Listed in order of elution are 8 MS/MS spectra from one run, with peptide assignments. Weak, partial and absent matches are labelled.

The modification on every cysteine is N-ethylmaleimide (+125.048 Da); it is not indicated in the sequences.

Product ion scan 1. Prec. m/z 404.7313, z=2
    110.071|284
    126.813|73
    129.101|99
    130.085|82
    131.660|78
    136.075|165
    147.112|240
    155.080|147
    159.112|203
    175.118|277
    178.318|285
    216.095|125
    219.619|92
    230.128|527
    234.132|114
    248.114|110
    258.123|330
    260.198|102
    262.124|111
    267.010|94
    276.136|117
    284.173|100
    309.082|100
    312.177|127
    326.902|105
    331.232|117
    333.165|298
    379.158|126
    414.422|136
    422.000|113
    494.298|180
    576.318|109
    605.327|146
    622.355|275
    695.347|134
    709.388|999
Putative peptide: VSQYALK [98%]
Molecular formula: C37H61N9O11
Bonds covered: 6 of 6
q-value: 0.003
Ion assignments: 147.112 y1; 260.198 y2; 331.232 y3; 494.298 y4; 622.355 y5; 709.388 y6; 129.101 y1-H2O; 130.085 y1-NH3; 605.327 y5-NH3; 159.112 a2; 379.158 SQY internal; 136.075 Y immonium

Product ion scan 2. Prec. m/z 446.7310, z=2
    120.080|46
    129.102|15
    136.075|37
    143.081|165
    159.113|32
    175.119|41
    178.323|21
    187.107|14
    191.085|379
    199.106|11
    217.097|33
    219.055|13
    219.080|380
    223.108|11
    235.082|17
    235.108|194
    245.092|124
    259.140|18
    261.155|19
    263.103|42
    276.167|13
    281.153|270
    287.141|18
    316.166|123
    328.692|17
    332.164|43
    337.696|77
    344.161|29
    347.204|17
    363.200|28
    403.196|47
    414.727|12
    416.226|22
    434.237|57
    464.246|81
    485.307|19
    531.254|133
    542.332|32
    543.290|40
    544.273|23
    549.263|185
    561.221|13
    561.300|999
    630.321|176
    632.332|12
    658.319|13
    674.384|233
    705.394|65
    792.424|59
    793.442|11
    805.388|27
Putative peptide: SMLPTTSR [85%]; another sequence or form [15%]
Molecular formula: C36H65N11O13S
Bonds covered: 5 of 7
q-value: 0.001
Ion assignments: 175.119 y1; 363.200 y3; 464.246 y4; 561.300 y5; 281.153 y5^2+; 674.384 y6; 337.696 y6^2+; 219.080 b2; 332.164 b3; 543.290 y5-H2O; 544.273 y5-NH3; 328.692 y6-H2O^2+; 191.085 a2; 199.106 PT internal

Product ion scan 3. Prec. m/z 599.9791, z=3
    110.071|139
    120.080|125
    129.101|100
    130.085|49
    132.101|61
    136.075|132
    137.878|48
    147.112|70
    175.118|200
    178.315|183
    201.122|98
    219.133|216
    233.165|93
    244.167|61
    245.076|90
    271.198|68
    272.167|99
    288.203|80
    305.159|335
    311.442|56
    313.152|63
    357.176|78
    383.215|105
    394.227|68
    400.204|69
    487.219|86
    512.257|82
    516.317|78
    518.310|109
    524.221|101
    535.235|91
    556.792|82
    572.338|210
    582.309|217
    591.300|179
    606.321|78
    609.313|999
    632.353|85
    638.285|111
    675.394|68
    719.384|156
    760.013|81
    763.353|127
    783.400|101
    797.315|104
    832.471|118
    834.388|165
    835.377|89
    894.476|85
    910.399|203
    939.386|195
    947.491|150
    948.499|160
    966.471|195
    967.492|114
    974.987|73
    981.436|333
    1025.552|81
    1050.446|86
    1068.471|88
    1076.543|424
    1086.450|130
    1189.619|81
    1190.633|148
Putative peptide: unidentified

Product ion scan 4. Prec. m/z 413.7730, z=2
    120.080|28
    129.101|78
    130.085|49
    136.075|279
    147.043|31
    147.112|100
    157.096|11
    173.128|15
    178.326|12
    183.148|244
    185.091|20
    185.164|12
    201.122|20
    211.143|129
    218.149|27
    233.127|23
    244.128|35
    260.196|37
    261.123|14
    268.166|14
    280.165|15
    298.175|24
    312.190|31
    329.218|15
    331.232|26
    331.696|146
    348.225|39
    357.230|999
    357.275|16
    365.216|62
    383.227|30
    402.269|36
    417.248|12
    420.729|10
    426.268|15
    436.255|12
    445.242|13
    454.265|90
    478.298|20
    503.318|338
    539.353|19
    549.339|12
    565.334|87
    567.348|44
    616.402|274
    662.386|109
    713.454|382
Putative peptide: IPITAALK [98%]
Molecular formula: C39H71N9O10
Bonds covered: 7 of 7
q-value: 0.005
Ion assignments: 147.112 y1; 260.196 y2; 331.232 y3; 402.269 y4; 503.318 y5; 616.402 y6; 713.454 y7; 357.230 y7^2+; 211.143 b2; 567.348 b6; 129.101 y1-H2O; 130.085 y1-NH3; 348.225 y7-H2O^2+; 478.298 b5-H2O; 549.339 b6-H2O; 183.148 a2; 539.353 a6; 244.128 TAA internal; 312.190 PIT internal; 383.227 PITA internal; 454.265 PITAA internal

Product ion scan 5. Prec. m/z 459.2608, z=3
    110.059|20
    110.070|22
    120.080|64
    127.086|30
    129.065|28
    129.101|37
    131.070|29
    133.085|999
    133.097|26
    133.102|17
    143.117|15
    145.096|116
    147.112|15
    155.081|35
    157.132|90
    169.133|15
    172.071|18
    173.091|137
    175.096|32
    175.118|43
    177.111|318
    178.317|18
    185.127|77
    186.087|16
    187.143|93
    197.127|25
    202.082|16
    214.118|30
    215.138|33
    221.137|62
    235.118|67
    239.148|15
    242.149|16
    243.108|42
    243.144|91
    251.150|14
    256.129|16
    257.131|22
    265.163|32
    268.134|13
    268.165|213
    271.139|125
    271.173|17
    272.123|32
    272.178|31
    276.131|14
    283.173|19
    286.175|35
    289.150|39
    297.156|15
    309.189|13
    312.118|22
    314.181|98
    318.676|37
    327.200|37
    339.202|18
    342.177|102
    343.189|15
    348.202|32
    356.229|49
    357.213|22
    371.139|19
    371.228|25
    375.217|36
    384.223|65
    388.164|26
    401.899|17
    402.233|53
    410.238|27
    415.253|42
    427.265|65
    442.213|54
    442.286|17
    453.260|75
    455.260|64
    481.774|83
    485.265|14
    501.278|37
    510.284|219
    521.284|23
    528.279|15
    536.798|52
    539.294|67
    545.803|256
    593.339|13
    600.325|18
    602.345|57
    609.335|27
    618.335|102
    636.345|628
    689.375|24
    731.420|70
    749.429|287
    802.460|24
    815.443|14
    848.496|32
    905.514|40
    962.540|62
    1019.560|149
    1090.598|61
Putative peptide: ALTAALLERDFR [70%]; another sequence or form [30%]
Ion assignments: 175.118 y1; 1019.560 y8; 510.284 y8^2+; 1090.598 y9; 545.803 y9^2+; 185.127 b2; 286.175 b3; 357.213 b4; 501.278 y8-H2O^2+; 536.798 y9-H2O^2+; 268.165 b3-H2O; 339.202 b4-H2O; 410.238 b5-H2O; 157.132 a2; 453.260 p-H2O^3+; 120.080 F immonium

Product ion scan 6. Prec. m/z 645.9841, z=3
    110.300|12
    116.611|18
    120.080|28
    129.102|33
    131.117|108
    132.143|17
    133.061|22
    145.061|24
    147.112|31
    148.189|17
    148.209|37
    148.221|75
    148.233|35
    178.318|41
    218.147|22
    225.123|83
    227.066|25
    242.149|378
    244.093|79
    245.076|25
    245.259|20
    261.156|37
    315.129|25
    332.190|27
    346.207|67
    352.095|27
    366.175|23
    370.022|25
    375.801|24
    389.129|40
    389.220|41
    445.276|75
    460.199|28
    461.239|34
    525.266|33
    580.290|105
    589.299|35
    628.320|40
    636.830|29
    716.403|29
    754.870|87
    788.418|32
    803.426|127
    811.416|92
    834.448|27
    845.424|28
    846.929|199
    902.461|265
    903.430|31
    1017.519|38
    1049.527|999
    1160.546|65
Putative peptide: DQALNERDYGELTGLNK [90%]
Molecular formula: C81H130N24O31
Bonds covered: 5 of 16
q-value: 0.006
Ion assignments: 147.112 y1; 261.156 y2; 754.870 y13^2+; 811.416 y14^2+; 846.929 y15^2+; 244.093 b2; 315.129 b3; 129.102 y1-H2O; 227.066 b2-NH3
Likely interfering peptide: IQFGGDEVVQAK/2 at m/z 645.84, with 218.147 y2; 242.149 b2; 346.207 y3; 389.220 b3; 445.276 y4; 788.418 y7; 902.461 y9; 1049.527 y10

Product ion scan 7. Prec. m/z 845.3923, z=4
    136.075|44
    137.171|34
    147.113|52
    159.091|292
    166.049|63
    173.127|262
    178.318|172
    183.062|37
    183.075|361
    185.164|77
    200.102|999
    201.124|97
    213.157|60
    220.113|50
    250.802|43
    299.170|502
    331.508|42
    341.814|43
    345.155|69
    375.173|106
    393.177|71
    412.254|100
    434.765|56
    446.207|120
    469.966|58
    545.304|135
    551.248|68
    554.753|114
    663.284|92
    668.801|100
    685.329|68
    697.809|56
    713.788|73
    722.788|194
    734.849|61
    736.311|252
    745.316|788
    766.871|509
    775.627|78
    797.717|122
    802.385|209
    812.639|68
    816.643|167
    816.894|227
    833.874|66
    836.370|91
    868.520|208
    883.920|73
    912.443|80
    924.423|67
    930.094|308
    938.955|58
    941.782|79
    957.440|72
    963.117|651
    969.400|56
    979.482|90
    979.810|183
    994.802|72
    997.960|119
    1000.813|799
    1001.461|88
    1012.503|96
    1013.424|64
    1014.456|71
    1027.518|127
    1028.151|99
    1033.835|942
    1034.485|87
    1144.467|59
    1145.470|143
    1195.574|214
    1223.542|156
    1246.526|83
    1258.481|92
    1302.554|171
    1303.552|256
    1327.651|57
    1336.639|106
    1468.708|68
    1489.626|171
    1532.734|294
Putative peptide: unidentified

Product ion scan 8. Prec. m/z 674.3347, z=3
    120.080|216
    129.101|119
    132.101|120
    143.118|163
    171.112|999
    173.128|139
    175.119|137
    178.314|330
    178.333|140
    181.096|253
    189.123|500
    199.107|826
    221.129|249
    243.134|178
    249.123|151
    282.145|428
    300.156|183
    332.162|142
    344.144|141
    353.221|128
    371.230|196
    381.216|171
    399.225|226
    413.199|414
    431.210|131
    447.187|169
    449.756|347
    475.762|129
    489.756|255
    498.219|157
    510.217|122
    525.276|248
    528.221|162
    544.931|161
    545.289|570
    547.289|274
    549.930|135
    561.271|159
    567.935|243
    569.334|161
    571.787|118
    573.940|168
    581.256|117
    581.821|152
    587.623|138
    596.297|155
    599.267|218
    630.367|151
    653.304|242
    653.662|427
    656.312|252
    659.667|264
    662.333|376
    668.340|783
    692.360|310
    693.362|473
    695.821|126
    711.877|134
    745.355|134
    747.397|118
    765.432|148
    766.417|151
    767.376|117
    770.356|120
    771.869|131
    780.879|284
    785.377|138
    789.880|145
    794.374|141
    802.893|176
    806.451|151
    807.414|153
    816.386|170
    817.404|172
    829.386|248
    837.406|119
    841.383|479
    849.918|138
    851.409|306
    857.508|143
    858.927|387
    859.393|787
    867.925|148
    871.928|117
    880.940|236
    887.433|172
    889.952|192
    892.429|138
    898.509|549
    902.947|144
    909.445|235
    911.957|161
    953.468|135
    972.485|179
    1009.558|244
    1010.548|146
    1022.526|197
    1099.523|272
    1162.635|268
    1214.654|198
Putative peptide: no reliable match

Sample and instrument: Species listed for the study: Yarrowia lipolytica and Rhodotorula toruloides. Sample details: strain: IFO0880; material: cells; method: label-free data-dependent acquisition, Orbitrap Fusion Lumos. Cleaved with trypsin. These are HCD spectra.